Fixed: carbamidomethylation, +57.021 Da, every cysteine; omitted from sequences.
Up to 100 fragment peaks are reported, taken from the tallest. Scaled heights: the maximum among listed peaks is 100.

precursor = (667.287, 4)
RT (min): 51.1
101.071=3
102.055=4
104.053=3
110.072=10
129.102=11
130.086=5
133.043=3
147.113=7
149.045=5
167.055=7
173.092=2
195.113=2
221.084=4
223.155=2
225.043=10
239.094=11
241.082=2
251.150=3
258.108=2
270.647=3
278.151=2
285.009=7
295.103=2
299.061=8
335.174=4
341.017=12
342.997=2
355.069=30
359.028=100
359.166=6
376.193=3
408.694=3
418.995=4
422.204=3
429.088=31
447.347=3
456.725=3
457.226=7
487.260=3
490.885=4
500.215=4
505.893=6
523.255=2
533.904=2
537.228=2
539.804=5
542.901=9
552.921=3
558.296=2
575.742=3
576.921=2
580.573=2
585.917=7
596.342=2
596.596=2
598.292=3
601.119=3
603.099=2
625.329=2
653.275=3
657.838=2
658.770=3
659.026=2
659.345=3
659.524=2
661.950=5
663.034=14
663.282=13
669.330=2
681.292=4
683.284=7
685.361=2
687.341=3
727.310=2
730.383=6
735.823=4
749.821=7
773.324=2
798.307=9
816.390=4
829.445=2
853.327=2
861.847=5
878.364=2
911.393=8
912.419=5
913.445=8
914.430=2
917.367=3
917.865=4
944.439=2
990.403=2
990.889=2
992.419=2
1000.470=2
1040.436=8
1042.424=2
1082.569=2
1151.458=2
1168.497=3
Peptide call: RSDKAEEQCQEHQELDCTSGMK
P(correct): 0.99
Mods: only the fixed ones; Monoisotopic mass: 2665.1167 Da; Explained intensity: 38%; Cleavages seen: 17 of 21; From protein: A-kinase anchor protein 4 (AKAP4, Q5JQC9); Position in protein: 669-690; Residues the ladder does not order: R1-D3, C9-E11
Matched peaks:
m/z 663.034: precursor-NH3++++
m/z 663.282: precursor-NH3++++ M+1
m/z 129.102: y1-H2O+
m/z 110.072: imm. H
m/z 798.307: y7+
m/z 542.901: b13+++
m/z 911.393: y8+
m/z 1040.436: y9+
m/z 147.113: y1+
m/z 585.917: b14+++
m/z 749.821: b12++
m/z 683.284: y6+
m/z 359.166: b3+
m/z 130.086: y1-NH3+
m/z 861.847: y14++
m/z 661.950: b16+++
m/z 102.055: imm. E
m/z 917.865: y15-NH3++ M+1
m/z 681.292: b11++
m/z 500.215: b12+++
m/z 816.390: b7+
m/z 335.174: y3+
m/z 270.647: b5-H2O++
m/z 422.204: y4+
m/z 104.053: imm. M
m/z 1168.497: y10+
m/z 487.260: b4+
m/z 653.275: y11++
m/z 575.742: y10-H2O++
m/z 659.345: a6+
m/z 408.694: b7++
m/z 101.071: imm. Q
m/z 917.367: y15-NH3++
m/z 687.341: b6+
m/z 133.043: imm. C(cam)
m/z 853.327: y14-NH3++
m/z 1151.458: y10-NH3+
m/z 669.330: b6-H2O+
m/z 523.255: y5+
m/z 878.364: b14++
m/z 992.419: b16++
m/z 558.296: b5+
m/z 944.439: b8+
m/z 990.403: y16++
m/z 278.151: y2+
m/z 773.324: y13-NH3++

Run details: Organism(s): Homo sapiens. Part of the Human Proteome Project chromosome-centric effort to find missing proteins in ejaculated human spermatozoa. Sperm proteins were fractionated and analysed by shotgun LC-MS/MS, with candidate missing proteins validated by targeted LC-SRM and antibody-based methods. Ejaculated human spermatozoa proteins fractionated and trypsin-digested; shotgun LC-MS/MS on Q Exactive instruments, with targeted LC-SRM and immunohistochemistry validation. Experimental condition: material: ejaculated spermatozoa. These are HCD spectra.